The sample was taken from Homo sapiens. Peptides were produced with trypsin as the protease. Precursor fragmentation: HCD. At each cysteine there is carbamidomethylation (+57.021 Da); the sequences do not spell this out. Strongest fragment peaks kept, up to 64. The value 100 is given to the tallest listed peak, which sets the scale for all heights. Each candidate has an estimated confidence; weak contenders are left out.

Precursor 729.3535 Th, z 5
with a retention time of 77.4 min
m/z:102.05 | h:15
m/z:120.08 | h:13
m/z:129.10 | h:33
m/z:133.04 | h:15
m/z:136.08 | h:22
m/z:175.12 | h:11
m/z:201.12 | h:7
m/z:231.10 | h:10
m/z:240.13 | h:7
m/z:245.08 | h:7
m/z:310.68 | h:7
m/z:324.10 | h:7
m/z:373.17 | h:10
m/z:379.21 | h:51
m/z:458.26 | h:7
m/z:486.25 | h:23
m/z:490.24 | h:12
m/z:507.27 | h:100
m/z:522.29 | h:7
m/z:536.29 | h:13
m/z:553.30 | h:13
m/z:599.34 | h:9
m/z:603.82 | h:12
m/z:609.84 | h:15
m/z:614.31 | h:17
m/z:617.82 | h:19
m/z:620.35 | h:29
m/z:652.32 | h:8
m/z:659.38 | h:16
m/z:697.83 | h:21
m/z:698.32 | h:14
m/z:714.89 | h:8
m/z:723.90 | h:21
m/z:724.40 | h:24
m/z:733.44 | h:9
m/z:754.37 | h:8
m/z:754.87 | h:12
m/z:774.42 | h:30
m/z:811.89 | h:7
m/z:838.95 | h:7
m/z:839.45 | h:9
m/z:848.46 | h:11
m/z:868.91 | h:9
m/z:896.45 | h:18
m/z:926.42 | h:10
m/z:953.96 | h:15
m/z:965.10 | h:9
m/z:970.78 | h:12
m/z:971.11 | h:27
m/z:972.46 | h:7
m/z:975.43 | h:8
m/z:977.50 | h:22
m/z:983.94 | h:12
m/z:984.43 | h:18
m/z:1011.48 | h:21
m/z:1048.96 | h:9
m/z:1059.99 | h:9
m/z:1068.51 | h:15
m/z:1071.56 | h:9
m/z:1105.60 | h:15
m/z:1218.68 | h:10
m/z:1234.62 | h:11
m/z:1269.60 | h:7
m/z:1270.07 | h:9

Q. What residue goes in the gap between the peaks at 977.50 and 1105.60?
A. Gap: 128.10 | Match: lysine (K) | Residue mass: 128.09

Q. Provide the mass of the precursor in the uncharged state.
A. 3641.731 Da = 5 × (m/z − 1.00728).

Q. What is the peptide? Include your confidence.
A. KEDIQKETVYCLNDDDETEVLKEDIIQGFR, almost certain, 99%

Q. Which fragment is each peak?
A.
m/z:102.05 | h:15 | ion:Imm-E
m/z:120.08 | h:13 | ion:Imm-F
m/z:129.10 | h:33 | ion:?
m/z:133.04 | h:15 | ion:Imm-C(cam)
m/z:136.08 | h:22 | ion:Imm-Y
m/z:175.12 | h:11 | ion:y1
m/z:201.12 | h:7 | ion:internal TV
m/z:231.10 | h:10 | ion:internal ET
m/z:240.13 | h:7 | ion:b2-H2O
m/z:245.08 | h:7 | ion:internal ED
m/z:310.68 | h:7 | ion:y5++
m/z:324.10 | h:7 | ion:internal YC
m/z:373.17 | h:10 | ion:b3
m/z:379.21 | h:51 | ion:y3
m/z:458.26 | h:7 | ion:a4
m/z:486.25 | h:23 | ion:b4
m/z:490.24 | h:12 | ion:y4-NH3
m/z:507.27 | h:100 | ion:y4
m/z:522.29 | h:7 | ion:?
m/z:536.29 | h:13 | ion:b9++
m/z:553.30 | h:13 | ion:y9++
m/z:599.34 | h:9 | ion:?
m/z:603.82 | h:12 | ion:?
m/z:609.84 | h:15 | ion:y10++
m/z:614.31 | h:17 | ion:b5
m/z:617.82 | h:19 | ion:b10++
m/z:620.35 | h:29 | ion:y5
m/z:652.32 | h:8 | ion:?
m/z:659.38 | h:16 | ion:y11++
m/z:697.83 | h:21 | ion:b11++
m/z:698.32 | h:14 | ion:?
m/z:714.89 | h:8 | ion:y12-H2O++
m/z:723.90 | h:21 | ion:y12++
m/z:724.40 | h:24 | ion:b6-H2O
m/z:733.44 | h:9 | ion:y6
m/z:754.37 | h:8 | ion:b12++
m/z:754.87 | h:12 | ion:b12++ M+1
m/z:774.42 | h:30 | ion:y13++
m/z:811.89 | h:7 | ion:?
m/z:838.95 | h:7 | ion:y14++
m/z:839.45 | h:9 | ion:y14++ M+1
m/z:848.46 | h:11 | ion:y7
m/z:868.91 | h:9 | ion:b14++
m/z:896.45 | h:18 | ion:y15++
m/z:926.42 | h:10 | ion:b15++
m/z:953.96 | h:15 | ion:y16++
m/z:965.10 | h:9 | ion:?
m/z:970.78 | h:12 | ion:b24+++
m/z:971.11 | h:27 | ion:?
m/z:972.46 | h:7 | ion:?
m/z:975.43 | h:8 | ion:b16-NH3++
m/z:977.50 | h:22 | ion:y8
m/z:983.94 | h:12 | ion:b16++
m/z:984.43 | h:18 | ion:b16++ M+1
m/z:1011.48 | h:21 | ion:y17++
m/z:1048.96 | h:9 | ion:?
m/z:1059.99 | h:9 | ion:y18-NH3++
m/z:1068.51 | h:15 | ion:y18++
m/z:1071.56 | h:9 | ion:b9
m/z:1105.60 | h:15 | ion:y9
m/z:1218.68 | h:10 | ion:y10
m/z:1234.62 | h:11 | ion:b10
m/z:1269.60 | h:7 | ion:?
m/z:1270.07 | h:9 | ion:?

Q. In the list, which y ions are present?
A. y1, y3, y4, y5, y6, y7, y8, y9, y10, y11, y12, y13, y14, y15, y16, y17 and y18.

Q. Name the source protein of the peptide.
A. X-ray repair cross-complementing protein 5 (XRCC5, P13010), residues 286 to 315.

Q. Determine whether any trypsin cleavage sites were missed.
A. The number of missed sites is 3: after K1, K6 and K22.

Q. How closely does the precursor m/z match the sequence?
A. Compared with the calculated m/z (729.3554), the error amounts to -2.6 ppm.